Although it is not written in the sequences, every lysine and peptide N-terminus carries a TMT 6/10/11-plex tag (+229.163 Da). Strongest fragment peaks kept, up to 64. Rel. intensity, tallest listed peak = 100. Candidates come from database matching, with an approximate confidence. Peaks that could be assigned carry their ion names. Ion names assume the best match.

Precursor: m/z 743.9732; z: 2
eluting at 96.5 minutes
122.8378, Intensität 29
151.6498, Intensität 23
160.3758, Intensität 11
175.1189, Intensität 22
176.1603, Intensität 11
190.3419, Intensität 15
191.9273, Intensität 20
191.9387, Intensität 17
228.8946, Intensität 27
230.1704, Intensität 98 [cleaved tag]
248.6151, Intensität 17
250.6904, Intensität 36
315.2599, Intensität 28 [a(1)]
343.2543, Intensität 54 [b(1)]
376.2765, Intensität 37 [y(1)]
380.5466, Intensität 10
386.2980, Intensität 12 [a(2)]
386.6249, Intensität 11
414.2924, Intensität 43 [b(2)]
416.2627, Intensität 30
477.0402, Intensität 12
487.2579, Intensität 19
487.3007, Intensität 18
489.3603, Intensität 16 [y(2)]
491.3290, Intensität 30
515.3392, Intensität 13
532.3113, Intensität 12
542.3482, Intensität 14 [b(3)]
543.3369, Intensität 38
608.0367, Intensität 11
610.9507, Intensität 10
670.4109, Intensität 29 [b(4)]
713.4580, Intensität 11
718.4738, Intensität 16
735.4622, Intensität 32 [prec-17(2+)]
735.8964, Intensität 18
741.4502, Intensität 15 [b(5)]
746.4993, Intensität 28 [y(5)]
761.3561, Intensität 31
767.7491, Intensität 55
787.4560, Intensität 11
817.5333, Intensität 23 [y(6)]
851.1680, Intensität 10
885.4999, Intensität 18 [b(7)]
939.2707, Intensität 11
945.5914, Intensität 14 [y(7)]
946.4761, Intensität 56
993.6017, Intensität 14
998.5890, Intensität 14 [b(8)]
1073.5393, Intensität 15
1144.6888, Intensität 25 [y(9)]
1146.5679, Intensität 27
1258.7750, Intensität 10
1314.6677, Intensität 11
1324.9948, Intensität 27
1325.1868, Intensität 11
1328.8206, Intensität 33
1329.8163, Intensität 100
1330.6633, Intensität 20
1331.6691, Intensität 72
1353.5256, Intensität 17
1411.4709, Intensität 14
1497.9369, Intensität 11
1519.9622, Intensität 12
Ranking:
1. LAQQASGILK (prob. 99%)
Modified residues: only the fixed ones
Calculated monoisotopic mass: 1485.9285 Da
Intensity explained: 32%
Bond coverage: 8 of 9
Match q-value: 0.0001
Probable second peptide in the scan: LAEPFGNDQIR [z=2] - 175.12 y(1), 416.26 y(3), 543.34 b(3), 787.46 b(5), 946.48 y(8)

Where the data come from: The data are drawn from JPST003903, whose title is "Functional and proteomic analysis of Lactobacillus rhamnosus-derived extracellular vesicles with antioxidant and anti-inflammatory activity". Sample species: Lacticaseibacillus rhamnosus. The study compares the proteomes of naturally secreted extracellular vesicles (EVs) and artificially generated cell-derived vesicles (CDVs) from a water kefir isolate of Lactobacillus rhamnosus. The vesicle types were also compared in antioxidant and anti-inflammatory cell assays. Six samples were TMT 6-plex labelled and pooled into one LC-MS/MS run. Sample conditions: strain: BS-Pro-8 (KCTC 15876BP); material: bacterial vesicles (extracellular vesicles and cell-derived vesicles, pooled); method: TMT 6-plex, nano-LC C18, Orbitrap Exploris 480; tmt channels: extracellular vesicles and cell-derived vesicles. The protein sample was treated with trypsin for digestion. Precursor fragmentation: HCD.